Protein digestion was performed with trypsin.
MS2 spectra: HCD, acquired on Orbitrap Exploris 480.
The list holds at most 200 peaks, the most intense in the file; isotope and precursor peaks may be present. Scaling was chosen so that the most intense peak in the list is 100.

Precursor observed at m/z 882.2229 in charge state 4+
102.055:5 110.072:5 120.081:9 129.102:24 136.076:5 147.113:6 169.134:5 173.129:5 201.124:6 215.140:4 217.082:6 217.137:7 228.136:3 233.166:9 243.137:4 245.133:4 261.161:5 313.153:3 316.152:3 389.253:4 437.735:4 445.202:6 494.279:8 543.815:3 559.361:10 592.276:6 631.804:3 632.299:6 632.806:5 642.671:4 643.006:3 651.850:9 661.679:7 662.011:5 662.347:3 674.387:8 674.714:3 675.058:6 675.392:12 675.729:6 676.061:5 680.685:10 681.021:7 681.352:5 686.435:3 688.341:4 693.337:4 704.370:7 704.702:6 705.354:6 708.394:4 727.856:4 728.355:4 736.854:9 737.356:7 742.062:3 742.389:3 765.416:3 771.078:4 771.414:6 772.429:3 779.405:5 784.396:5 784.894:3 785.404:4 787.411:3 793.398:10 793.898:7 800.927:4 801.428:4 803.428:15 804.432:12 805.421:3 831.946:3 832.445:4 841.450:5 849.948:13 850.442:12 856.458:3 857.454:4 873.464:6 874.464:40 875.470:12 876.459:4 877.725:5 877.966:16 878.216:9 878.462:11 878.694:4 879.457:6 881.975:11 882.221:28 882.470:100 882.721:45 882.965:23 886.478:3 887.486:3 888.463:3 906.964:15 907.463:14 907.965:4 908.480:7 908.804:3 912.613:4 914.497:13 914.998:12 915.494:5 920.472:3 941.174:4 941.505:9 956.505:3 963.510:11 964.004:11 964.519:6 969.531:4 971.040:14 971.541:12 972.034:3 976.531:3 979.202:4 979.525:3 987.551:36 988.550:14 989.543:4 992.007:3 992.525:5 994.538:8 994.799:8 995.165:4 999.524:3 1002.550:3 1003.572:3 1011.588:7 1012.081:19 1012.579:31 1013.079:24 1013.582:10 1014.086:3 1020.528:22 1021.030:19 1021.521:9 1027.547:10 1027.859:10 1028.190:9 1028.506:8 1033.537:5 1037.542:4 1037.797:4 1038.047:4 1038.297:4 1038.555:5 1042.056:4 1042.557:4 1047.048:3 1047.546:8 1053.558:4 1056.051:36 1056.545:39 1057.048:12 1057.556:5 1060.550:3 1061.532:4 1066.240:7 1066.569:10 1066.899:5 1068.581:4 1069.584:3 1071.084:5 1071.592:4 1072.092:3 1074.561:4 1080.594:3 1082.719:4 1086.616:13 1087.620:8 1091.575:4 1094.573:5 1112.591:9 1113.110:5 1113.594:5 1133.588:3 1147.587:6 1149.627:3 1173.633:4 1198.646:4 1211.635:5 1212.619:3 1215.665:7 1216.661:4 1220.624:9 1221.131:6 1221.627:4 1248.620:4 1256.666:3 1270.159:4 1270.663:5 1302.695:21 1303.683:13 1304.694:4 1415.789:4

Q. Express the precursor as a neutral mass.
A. Neutral mass: 3524.862 Da; formula: (m/z − 1.00728) × 4.

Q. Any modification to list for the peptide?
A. No.

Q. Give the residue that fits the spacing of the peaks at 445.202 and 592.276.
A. Gap: 147.074 | Match: phenylalanine (F) | Residue mass: 147.068

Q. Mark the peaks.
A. 102.055 [imm E]; 110.072 [imm H]; 120.081 [imm F]; 129.102 [y1-H2O]; 147.113 [y1]; 173.129 [int(SI-CO)]; 201.124 [int(SI)]; 215.140 [int(IE-CO)]; 217.082 [int(SE)]; 228.136 [int(LN)]; 233.166 [int(FI-CO)]; 243.137 [int(IE)]; 261.161 [int(FI)]; 313.153 [b3-NH3]; 316.152 [int(SEV)]; 389.253 [y3]; 437.735 [y8(2+)]; 445.202 [b4]; 494.279 [y9(2+)]; 543.815 [y10(2+)]; 559.361 [y5]; 592.276 [b5]; 642.671 [b18(3+)]; 643.006 [b18(3+) 13C]; 651.850 [y12(2+)]; 661.679 [b19(3+)]; 662.011 [b19(3+) 13C]; 662.347 [b19(3+) 13C2]; 674.387 [y6]; 680.685 [b20(3+)]; 681.021 [b20(3+) 13C]; 681.352 [b20(3+) 13C2]; 688.341 [b6-NH3]; 693.337 [b12(2+)]; 704.370 [b21(3+)]; 704.702 [b21(3+) 13C]; 705.354 [b6]; 708.394 [y13(2+)]; 727.856 [b13-H2O(2+)]; 728.355 [b13-H2O(2+) 13C]; 736.854 [b13(2+)]; 737.356 [b13(2+) 13C]; 742.062 [b22(3+)]; 771.078 [b23(3+)]; 771.414 [b23(3+) 13C]; 772.429 [y15(2+)]; 784.396 [b14-H2O(2+)]; 784.894 [b14-H2O(2+) 13C]; 787.411 [b7-NH3]; 793.398 [b14(2+)]; 793.898 [b14(2+) 13C]; 800.927 [y16(2+)]; 801.428 [y16(2+) 13C]; 803.428 [y7]; 804.432 [y7 13C]; 831.946 [y32(4+)]; 841.450 [y25(3+)]; 849.948 [b15(2+)]; 850.442 [b15(2+) 13C]; 856.458 [y8-H2O]; 857.454 [y8-NH3]; 873.464 [b8-H2O]; 874.464 [y8]; 875.470 [y8 13C]; 877.725 [prec-H2O(4+)]; 877.966 [prec-NH3(4+)]; 878.216 [prec-NH3(4+) 13C]; 878.462 [prec-NH3(4+) 13C2]; 882.221 [prec(4+)]; 882.470 [prec(4+) 13C]; 882.721 [prec(4+) 13C2]; 882.965 [prec(4+) 13C3]; 906.964 [b17(2+)]; 907.463 [b17(2+) 13C]; 907.965 [b17(2+) 13C2]; 908.480 [b27(3+)]; 914.497 [y19(2+)]; 914.998 [y19(2+) 13C]; 915.494 [y19(2+) 13C2]; 941.174 [y28(3+)]; 941.505 [y28(3+) 13C]; 963.510 [b18(2+)]; 964.004 [b18(2+) 13C]; 969.531 [y9-H2O]; 971.040 [y20(2+)]; 971.541 [y20(2+) 13C]; 987.551 [y9]; 988.550 [y9 13C]; 992.007 [b19(2+)]; 1020.528 [b20(2+)]; 1021.030 [b20(2+) 13C]; 1047.048 [b21-H2O(2+)]; 1047.546 [b21-NH3(2+)]; 1056.051 [b21(2+)]; 1056.545 [b21(2+) 13C]; 1057.048 [b21(2+) 13C2]; 1057.556 [b21(2+) 13C3]; 1066.240 [y31(3+)]; 1066.569 [y31(3+) 13C]; 1066.899 [y31(3+) 13C2]; 1071.084 [y22(2+)]; 1071.592 [y22(2+) 13C]; 1072.092 [y22(2+) 13C2]; 1086.616 [y10]; 1087.620 [y10 13C]; 1112.591 [b22(2+)]; 1133.588 [b10]; 1147.587 [b23-NH3(2+)]; 1198.646 [y11-NH3]; 1211.635 [b24-H2O(2+)]; 1215.665 [y11]; 1216.661 [y11 13C]; 1220.624 [b24(2+)]; 1221.131 [b24(2+) 13C]; 1221.627 [b24(2+) 13C2]; 1248.620 [b11]; 1270.159 [b25(2+)]; 1270.663 [b25(2+) 13C]; 1302.695 [y12]; 1415.789 [y13]

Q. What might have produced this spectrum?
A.
1. NSKDFIVSIEDHSIIGGLGGAISEVIAEDGLNKK: confident